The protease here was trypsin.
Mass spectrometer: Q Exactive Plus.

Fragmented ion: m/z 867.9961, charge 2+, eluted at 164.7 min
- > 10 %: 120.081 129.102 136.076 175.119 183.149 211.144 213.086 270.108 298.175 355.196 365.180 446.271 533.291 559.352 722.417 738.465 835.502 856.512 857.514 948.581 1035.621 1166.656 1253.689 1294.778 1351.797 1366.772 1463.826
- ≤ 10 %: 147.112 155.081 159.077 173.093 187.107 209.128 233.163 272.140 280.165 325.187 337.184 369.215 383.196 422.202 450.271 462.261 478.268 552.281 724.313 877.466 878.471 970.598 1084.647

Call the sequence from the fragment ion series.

With m/z 867.9961 and charge 2+, the precursor has a neutral mass of 1733.978 Da.

Series: y; read from: C-terminus; start: water plus a proton (19.018):
y1 175.119: +156.101 = R
y(n) 446.271: +271.152 = a stretch of undetermined residues
y(n) 559.352: +113.081 = L/I
y(n) 722.417: +163.065 = Y
y(n) 835.502: +113.085 = L/I
y(n) 948.581: +113.079 = L/I
y(n) 1035.621: +87.040 = S
y(n) 1166.656: +131.035 = M
y(n) 1253.689: +87.033 = S
y(n) 1366.772: +113.083 = L/I
y(n) 1463.826: +97.054 = P
From: last y ion; to: whole peptide (MH+); difference: 271.16 = a stretch of undetermined residues

Series: b; read from: N-terminus; start: a proton (1.007):
b2 159.077: +158.070 = a gap that could be A + S, or G + T
b4 369.215: +210.138 = a gap that could be L/I + P

The complement of y 1463.826 lies 113.09 from b 159.077: L/I

Reading, N- to C-terminus: <gap 158.070>LPLSMSLLYL<gap 271.152>R (unresolved stretches are given as masses). Mass does not tell L from I, so L stands for either.

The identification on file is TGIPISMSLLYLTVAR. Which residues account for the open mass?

TG accounts for the 158.070 gap (calc. 158.069).
TVA accounts for the 271.152 gap (calc. 271.153).
Its calculated mass is 1733.975 Da, and the precursor gives 1733.978.

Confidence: 99%
Identified fragments:
* 136.076 = imm(Y)
* 159.077 = b2
* 175.119 = y1
* 280.165 = PIS-H2O internal
* 298.175 = PIS internal
* 369.215 = b4
* 446.271 = y4
* 559.352 = y5
* 722.417 = y6
* 835.502 = y7
* 948.581 = y8
* 1035.621 = y9
* 1166.656 = y10
* 1253.689 = y11
* 1366.772 = y12
* 1463.826 = y13